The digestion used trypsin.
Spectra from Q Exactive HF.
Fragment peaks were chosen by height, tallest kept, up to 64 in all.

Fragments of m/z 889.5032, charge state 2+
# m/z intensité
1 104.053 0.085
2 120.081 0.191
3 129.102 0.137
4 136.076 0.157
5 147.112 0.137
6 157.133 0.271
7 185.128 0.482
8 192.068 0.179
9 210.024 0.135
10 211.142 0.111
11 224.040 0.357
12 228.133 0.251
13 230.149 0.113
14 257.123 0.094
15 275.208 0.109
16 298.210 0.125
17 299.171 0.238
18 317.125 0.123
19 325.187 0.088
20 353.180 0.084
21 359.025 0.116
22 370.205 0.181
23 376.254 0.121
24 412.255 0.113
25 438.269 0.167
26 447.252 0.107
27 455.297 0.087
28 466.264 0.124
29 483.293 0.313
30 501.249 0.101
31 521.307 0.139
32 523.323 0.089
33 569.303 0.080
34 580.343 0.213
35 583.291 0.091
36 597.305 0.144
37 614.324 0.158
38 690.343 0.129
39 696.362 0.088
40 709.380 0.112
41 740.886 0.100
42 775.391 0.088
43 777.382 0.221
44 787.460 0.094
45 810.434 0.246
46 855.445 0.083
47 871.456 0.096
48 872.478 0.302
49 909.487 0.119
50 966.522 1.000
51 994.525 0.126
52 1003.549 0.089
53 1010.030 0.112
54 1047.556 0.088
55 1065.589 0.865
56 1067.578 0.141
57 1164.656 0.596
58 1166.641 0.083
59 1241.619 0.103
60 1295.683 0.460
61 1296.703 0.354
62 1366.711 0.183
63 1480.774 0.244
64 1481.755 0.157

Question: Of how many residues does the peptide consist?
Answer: 17 amino acid residues.

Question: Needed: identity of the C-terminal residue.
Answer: Lysine (K).

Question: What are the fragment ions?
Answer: 147.112 = y1 +K, 275.208 = y2 +K, 376.254 = y3 +T, 523.323 = y4 +F, 580.343 = y5 +G, 709.380 = y6 +E, 810.434 = y7 +T, 909.487 = y8 +V, 966.522 = y9 +G, 1065.589 = y10 +V, 1164.656 = y11 +V, 1295.683 = y12 +M, 1480.774 = y14 +NA, 740.886 = y14++, 185.128 = b2 +AL, 298.210 = b3 +L, 412.255 = b4 +N, 483.293 = b5 +A, 614.324 = b6 +M, 129.102 = y1-H2O, 466.264 = b5-NH3, 597.305 = b6-NH3, 696.362 = b7-NH3, 157.133 = a2, 455.297 = a5, 228.133 = internal LN, 230.149 = internal TK, 299.171 = internal LNA, 317.125 = internal NAM, 104.053 = imm M, 120.081 = imm F

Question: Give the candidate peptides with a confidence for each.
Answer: ALLNAMVVGVTEGFTKK 0.90

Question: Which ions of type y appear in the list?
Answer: y1, y2, y3, y4, y5, y6, y7, y8, y9, y10, y11, y12 and y14.

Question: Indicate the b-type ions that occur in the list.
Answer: b2, b3, b4, b5 and b6.